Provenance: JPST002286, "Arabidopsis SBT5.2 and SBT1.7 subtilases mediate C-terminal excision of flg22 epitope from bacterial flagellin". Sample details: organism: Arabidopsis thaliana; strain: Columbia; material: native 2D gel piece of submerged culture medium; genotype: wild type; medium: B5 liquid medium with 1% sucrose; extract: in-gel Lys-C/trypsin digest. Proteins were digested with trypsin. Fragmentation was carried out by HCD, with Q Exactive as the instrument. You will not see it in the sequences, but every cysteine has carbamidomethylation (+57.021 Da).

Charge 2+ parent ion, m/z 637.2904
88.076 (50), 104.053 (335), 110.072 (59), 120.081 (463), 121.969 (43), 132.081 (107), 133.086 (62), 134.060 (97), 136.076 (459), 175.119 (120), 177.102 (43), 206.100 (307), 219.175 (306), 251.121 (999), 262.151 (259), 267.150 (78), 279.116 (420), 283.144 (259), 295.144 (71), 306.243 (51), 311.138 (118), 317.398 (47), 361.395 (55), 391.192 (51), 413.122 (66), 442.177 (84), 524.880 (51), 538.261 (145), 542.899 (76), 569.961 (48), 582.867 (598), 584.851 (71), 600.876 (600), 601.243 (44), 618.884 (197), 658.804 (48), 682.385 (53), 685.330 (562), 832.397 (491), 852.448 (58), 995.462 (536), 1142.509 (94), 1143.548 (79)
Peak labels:
  175.119 y1
  262.151 y2
  391.192 y3
  538.261 y4
  685.330 y5
  832.397 y6
  995.462 y7
  279.116 b2
  442.177 b3
  251.121 a2
  267.150 FF-CO internal
  283.144 FY-CO internal
  295.144 FF internal
  311.138 FY internal
  104.053 M immonium
  120.081 F immonium
  136.076 Y immonium
Likeliest peptide: MFYFFFESR (0.99)
Modifications: none
Calculated mass: 1272.5638 Da
Intensity explained: 62%
Observed mass: 1272.566 Da
Stretches of unproven order: M1-F2